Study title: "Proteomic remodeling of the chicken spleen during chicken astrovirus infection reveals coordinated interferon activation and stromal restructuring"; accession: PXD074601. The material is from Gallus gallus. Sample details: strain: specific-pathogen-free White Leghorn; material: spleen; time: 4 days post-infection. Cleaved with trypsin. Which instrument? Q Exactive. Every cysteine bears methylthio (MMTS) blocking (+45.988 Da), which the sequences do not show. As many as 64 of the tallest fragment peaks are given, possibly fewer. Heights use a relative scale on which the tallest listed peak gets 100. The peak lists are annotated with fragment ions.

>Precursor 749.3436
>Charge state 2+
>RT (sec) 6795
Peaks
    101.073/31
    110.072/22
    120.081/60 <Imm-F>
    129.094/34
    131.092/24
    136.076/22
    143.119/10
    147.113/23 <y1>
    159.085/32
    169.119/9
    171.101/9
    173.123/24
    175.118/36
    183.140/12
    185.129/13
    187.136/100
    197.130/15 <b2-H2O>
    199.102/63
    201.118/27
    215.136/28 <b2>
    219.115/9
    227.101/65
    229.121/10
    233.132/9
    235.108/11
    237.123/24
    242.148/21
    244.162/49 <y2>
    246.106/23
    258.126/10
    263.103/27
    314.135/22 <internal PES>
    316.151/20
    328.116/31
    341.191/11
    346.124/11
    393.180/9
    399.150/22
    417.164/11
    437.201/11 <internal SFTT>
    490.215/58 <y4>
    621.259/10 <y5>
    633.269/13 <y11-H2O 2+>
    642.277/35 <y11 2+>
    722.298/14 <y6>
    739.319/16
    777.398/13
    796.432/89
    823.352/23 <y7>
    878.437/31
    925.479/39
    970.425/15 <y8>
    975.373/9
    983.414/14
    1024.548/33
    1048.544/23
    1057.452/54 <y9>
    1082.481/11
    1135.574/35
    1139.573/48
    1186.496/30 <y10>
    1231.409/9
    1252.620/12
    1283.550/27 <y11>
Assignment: TLPESFTTMPCPK
Reliability: 99%
Modified residues: only the fixed ones; Calculated mass: 1496.6713 Da; Precursor error: +0.9 ppm; Bond coverage: 10 of 12; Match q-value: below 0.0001; Species: Gallus gallus; Residues whose order the peaks leave open: T1-L2, P10-C11